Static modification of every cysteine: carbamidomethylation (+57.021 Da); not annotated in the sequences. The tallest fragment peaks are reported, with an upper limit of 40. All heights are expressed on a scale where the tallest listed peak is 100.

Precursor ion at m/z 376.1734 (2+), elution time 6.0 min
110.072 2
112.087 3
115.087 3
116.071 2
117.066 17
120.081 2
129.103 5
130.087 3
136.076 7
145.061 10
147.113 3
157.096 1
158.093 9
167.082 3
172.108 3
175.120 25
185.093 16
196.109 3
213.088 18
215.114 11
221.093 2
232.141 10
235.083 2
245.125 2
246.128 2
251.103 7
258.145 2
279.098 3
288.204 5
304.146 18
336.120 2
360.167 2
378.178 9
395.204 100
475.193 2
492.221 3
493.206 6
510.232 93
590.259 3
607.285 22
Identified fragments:
ion	m/z
y1	175.120
y2	232.141
y3	395.204
y4	510.232
y5	607.285
y5^2	304.146
b2	145.061
y1-NH3	158.093
y2-NH3	215.114
y3-NH3	378.178
y4-H2O	492.221
y4-NH3	493.206
y5-NH3	590.259
a2	117.066
internal-SP-CO	157.096
internal-SP-H2O	167.082
internal-SP	185.093
internal-PD	213.088
internal-YG	221.093
internal-DY-CO	251.103
internal-DY	279.098
internal-DYG	336.120
imm. R-NH3	112.087
imm. Y	136.076
Proposed peptides:
#1 GSPDYGR (confidence 95%)
Monoisotopic mass: 750.3297 Da
Mass error: +3.4 ppm
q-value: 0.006
Stretches of unproven order: G1-S2

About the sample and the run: The sample was obtained from Arabidopsis thaliana. Proteins were cut into peptides with trypsin. MS/MS on Q Exactive, fragmentation by HCD.